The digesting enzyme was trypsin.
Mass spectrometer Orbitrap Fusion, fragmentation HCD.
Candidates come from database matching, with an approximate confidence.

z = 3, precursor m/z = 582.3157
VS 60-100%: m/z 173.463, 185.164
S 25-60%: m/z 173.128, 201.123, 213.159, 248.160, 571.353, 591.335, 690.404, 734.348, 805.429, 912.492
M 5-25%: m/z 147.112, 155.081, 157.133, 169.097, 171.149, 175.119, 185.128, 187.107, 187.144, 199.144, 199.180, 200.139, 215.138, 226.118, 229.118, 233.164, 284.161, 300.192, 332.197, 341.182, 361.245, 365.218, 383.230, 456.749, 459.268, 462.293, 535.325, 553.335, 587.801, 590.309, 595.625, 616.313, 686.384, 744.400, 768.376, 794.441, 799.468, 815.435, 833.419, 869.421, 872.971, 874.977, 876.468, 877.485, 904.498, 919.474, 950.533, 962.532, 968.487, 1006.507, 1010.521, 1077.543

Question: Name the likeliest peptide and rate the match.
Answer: IVSTLGPASNDVETITK
Conf.: near certain, 99%

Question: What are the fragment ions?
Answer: {"147.112": "y(1)", "248.160": "y(2)", "361.245": "y(3)", "462.293": "y(4)", "591.335": "y(5)", "690.404": "y(6)", "805.429": "y(7)", "919.474": "y(8)", "1006.507": "y(9)", "1077.543": "y(10)", "587.801": "y(11)++", "616.313": "y(12)++", "213.159": "b(2)", "300.192": "b(3)", "383.230": "b(4)-H2O", "553.335": "b(6)-H2O", "185.164": "a(2)", "872.971": "prec++", "155.081": "internal GP", "169.097": "internal PA", "187.107": "internal VS", "187.144": "internal TL-CO", "201.123": "internal VE-CO", "215.138": "internal TL", "226.118": "internal GPA", "229.118": "internal VE"}

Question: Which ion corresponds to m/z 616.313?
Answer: The signal at m/z 616.313 corresponds to y(12)++, namely the last 12 residues (GPASNDVETITK), charge 2+.

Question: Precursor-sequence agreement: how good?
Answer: With a calculated m/z of 582.3158, the error comes to -0.1 ppm.

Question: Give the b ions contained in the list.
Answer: b2 and b3.

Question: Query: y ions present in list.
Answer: y1, y2, y3, y4, y5, y6, y7, y8, y9, y10, y11 and y12.